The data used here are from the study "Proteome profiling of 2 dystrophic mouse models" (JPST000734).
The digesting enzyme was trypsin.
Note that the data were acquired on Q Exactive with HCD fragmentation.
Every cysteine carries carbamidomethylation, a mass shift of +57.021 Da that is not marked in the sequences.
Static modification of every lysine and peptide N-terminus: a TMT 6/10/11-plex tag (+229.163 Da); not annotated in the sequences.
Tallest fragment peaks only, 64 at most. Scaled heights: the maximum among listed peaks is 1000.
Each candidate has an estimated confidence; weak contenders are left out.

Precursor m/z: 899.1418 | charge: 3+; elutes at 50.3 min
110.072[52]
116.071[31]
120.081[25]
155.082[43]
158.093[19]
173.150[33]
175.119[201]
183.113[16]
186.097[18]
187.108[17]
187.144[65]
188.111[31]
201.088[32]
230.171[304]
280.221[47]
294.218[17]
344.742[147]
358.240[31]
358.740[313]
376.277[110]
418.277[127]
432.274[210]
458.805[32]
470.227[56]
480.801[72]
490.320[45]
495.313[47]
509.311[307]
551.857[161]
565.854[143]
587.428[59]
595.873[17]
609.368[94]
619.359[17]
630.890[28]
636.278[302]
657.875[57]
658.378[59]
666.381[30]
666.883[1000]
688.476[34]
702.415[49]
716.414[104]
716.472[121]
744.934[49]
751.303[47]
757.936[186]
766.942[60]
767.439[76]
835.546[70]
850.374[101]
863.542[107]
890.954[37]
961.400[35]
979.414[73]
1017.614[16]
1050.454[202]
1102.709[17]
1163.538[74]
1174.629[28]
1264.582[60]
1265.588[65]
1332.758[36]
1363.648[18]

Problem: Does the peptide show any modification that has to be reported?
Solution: Modifications to report: none.

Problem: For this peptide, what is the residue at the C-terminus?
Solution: The residue is arginine (R).

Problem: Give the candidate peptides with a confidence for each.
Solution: KEFPGLSDVTIAEVDCTAER
Conf.: confident, 99%
Alternative assignments: nothing close

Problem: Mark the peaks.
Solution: immonium F 120.08; int(PG) 155.08; y1-NH3 158.09; y1 175.12; int(AE) 201.09; intact tag 230.17; b1++ 294.22; b2++ 358.74; b3++ 432.27; int(PGLSD) 470.23; b4++ 480.80; b5++ 509.31; b6++ 565.85; b1 587.43; b7++ 609.37; y5 636.28; b8-H2O++ 657.88; b8-H2O++ M+1 658.38; b8++ 666.88; a2 688.48; b9++ 716.41; b2 716.47; y6 751.30; b10-H2O++ 757.94; b10++ 766.94; b10++ M+1 767.44; a3 835.55; y7 850.37; b3 863.54; y8-H2O 961.40; y8 979.41; b5 1017.61; y9 1050.45; y10 1163.54; y11 1264.58; y11 M+1 1265.59; b8 1332.76; y12 1363.65

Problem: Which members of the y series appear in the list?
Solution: y1, y5, y6, y7, y8, y9, y10, y11 and y12.

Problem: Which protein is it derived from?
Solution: Thioredoxin domain-containing protein 5 (Txndc5, Q91W90), residues 351 to 370.

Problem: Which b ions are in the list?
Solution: b1, b2, b3, b4, b5, b6, b7, b8, b9 and b10.

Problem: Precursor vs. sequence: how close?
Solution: Calc. m/z 899.1386, error +3.5 ppm.